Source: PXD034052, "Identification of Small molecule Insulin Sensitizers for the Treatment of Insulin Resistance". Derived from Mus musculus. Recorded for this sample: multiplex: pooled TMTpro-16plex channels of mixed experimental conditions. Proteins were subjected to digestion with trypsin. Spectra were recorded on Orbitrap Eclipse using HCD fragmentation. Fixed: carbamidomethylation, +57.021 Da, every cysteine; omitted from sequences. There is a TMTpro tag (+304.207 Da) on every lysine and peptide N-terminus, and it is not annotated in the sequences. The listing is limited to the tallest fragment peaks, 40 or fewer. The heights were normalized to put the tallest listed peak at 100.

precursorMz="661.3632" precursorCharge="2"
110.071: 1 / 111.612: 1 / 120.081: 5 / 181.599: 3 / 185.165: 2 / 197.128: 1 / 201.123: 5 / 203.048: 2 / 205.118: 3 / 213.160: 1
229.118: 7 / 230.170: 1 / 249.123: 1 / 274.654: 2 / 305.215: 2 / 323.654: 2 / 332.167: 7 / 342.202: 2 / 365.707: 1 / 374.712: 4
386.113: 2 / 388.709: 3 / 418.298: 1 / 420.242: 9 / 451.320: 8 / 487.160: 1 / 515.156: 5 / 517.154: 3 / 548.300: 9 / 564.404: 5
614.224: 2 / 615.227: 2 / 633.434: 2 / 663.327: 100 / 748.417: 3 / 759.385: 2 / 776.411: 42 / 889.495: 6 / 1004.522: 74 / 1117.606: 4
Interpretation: DQDILDLVS [very strong, 99%]
Intensity explained: 80% | Backbone bonds with an ion: 7 of 8 | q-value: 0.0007 | From protein: Porphobilinogen deaminase (Hmbs, P22907) | Position in protein: 228-236 | Organism: Mus musculus | Observed mass: 1320.712 Da | Order not shown by the fragments: V8-S9
Assignments: 205.118 -> y2 | 420.242 -> b1 | 548.300 -> b2 | 663.327 -> b3 | 776.411 -> b4 | 889.495 -> b5 | 1004.522 -> b6 | 1117.606 -> b7 | 759.385 -> b4-NH3 | 748.417 -> a4 | 185.165 -> int. LV-CO | 201.123 -> int. DI-CO | 213.160 -> int. LV | 229.118 -> int. DI | 342.202 -> int. DIL | 305.215 -> whole tag